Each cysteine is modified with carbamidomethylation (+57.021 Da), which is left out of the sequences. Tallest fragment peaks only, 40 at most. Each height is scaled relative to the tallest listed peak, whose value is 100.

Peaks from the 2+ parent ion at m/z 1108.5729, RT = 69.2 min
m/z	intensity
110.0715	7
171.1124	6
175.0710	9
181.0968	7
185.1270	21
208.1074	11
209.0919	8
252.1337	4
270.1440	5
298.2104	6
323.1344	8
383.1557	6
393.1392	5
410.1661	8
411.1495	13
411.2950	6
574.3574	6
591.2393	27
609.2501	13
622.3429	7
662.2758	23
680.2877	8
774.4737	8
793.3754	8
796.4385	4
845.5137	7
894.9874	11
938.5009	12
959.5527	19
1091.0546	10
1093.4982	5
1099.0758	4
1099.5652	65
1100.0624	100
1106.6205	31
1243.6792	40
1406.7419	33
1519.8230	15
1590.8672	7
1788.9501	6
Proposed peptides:
1) QPDSPTALYHFNASLYLLR[Label:13C(6)15N(4)] | 0.99
PTMs: a heavy SILAC label on R19; Chemical formula: C96[13C]6H152N22[15N]4O29; Intensity explained: 83%; Cleavages seen: 14 of 18; Protein: Myb-binding protein 1A (MYBBP1A, Q9BQG0); Residues: 914-932; Organism: Homo sapiens; Measured neutral mass: 2215.131 Da
Labelled peaks: imm(H) 110.0715; y1 185.1270; b2-H2O 208.1074; b2-NH3 209.0919; internal-PTA-H2O 252.1337; internal-PTA 270.1440; y2 298.2104; b3-H2O 323.1344; b4-H2O 410.1661; b4-NH3 411.1495; y3 411.2950; y4 574.3574; b6-NH3 609.2501; y10²⁺ 622.3429; b7-NH3 680.2877; y6 774.4737; b8-NH3 793.3754; y7 845.5137; y15²⁺ 894.9874; y16²⁺ 938.5009; y8 959.5527; b10-NH3 1093.4982; p-H2O²⁺ 1099.5652; p-NH3²⁺ 1100.0624; y9 1106.6205; y10 1243.6792; y11 1406.7419; y12 1519.8230; y13 1590.8672; y15 1788.9501

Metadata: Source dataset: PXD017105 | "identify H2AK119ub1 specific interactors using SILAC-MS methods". Sample source (organism): Homo sapiens. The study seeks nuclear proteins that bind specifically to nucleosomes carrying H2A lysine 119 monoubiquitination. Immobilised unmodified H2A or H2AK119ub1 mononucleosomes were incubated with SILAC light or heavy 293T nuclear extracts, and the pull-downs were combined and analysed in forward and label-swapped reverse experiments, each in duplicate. Digestion of the proteins employed trypsin. The fragmentation method was HCD, and the measurements were made on Q Exactive.